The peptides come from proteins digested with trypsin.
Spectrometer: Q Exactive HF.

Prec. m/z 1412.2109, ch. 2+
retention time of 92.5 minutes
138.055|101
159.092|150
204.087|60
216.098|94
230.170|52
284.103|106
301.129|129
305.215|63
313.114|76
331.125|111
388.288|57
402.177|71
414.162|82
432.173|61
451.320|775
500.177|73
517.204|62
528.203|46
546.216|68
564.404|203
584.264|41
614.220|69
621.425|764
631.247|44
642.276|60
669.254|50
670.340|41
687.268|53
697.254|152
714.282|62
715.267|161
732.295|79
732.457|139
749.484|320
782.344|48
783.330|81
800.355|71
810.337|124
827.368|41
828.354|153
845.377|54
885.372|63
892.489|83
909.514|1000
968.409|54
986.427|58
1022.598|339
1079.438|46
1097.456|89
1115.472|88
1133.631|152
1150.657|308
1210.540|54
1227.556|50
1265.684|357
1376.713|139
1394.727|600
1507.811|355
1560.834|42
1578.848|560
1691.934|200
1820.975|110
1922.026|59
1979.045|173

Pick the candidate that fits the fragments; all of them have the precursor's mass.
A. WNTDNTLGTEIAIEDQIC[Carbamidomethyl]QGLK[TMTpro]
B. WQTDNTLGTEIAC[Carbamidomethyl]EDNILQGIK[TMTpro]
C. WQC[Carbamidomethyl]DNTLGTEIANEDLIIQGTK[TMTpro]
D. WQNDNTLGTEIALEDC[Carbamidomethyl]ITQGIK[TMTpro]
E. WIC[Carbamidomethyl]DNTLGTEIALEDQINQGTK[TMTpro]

A - WNTDNTLGTEIAIEDQIC[Carbamidomethyl]QGLK[TMTpro].

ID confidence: near certain, 99%
What each peak is:
ion	m/z
immonium W	159.092
internal NT	216.098
b2-NH3	284.103
b2	301.129
whole tag	305.215
internal NTD-H2O	313.114
internal NTD	331.125
b3	402.177
internal TDNT	432.173
y1	451.320
b4-NH3	500.177
b4	517.204
y2	564.404
b5-NH3	614.220
y3	621.425
b5	631.247
b6-H2O	714.282
b6-NH3	715.267
b6	732.295
y4-NH3	732.457
y4	749.484
b7-H2O	827.368
b7-NH3	828.354
b7	845.377
b8-NH3	885.372
y5-NH3	892.489
y5	909.514
b9-NH3	986.427
y6	1022.598
b10-NH3	1115.472
y7-NH3	1133.631
y7	1150.657
b11-H2O	1227.556
y8	1265.684
y9-H2O	1376.713
y9	1394.727
y10	1507.811
y11-H2O	1560.834
y11	1578.848
y12	1691.934
y13	1820.975
y14	1922.026
y15	1979.045